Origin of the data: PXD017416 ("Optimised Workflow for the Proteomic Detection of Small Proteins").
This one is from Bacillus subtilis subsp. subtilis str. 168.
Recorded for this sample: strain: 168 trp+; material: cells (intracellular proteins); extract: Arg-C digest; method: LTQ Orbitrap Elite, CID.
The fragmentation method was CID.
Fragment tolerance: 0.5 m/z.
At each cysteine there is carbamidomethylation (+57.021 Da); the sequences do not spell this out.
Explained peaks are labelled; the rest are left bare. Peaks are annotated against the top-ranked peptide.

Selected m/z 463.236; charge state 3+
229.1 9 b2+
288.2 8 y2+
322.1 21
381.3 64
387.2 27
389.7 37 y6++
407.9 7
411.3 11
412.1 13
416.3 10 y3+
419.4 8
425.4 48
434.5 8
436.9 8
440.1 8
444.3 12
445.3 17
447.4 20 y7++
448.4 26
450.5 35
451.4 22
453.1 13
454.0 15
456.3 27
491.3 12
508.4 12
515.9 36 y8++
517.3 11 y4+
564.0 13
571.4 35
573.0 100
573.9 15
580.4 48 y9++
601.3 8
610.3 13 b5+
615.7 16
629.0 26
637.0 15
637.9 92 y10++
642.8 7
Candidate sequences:
1) IDEHDFNTKLR 99%
Mods: none | Formula: C60H94N18O20 | Share of listed intensity explained: 30% | Bonds covered: 8 of 10 | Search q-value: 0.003 | Protein: Translation initiation factor IF-3 (infC, P55872) | Residues: 95-105 | Protein's organism: Bacillus subtilis | Observed mass: 1386.686 Da | Termini: one end was not made by the enzyme | Order taken from the database: F6-N7, L10-R11